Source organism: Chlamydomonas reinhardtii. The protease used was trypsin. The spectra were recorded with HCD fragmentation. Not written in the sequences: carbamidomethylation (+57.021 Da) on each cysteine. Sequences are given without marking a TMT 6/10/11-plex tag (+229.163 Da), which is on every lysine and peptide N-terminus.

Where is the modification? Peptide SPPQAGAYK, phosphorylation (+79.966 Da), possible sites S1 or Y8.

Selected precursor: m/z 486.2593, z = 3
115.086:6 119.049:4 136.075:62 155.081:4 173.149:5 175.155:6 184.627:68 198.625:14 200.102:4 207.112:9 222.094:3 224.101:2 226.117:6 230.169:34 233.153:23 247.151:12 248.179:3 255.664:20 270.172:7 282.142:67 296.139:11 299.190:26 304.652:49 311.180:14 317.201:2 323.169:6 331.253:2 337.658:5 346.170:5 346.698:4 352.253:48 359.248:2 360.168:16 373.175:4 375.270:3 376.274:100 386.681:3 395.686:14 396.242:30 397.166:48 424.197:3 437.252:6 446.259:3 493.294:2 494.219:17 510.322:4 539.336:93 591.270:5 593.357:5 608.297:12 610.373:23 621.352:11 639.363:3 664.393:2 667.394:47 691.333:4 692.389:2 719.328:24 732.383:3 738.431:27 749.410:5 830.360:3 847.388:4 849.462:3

The modification is on S1: S[Phospho]PPQAGAYK. Looking at b1 at 397.166, y2 at 539.336 and y4 at 667.394, the match is with S1, not with Y8.

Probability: 99%
Peak identities:
* 376.274 = y1
* 539.336 = y2
* 270.172 = y2++
* 610.373 = y3
* 667.394 = y4
* 738.431 = y5
* 397.166 = b1
* 494.219 = b2
* 591.270 = b3
* 719.328 = b4
* 847.388 = b6
* 359.248 = y1-NH3
* 849.462 = y6-NH3
* 396.242 = b2-H3PO4
* 493.294 = b3-H3PO4
* 621.352 = b4-H3PO4
* 692.389 = b5-H3PO4
* 749.410 = b6-H3PO4
* 830.360 = b6-NH3
* 691.333 = a4
* 200.102 = int(QA)
* 226.117 = int(PQ)
* 323.169 = int(PPQ)
* 136.075 = Imm-Y
* 230.169 = whole tag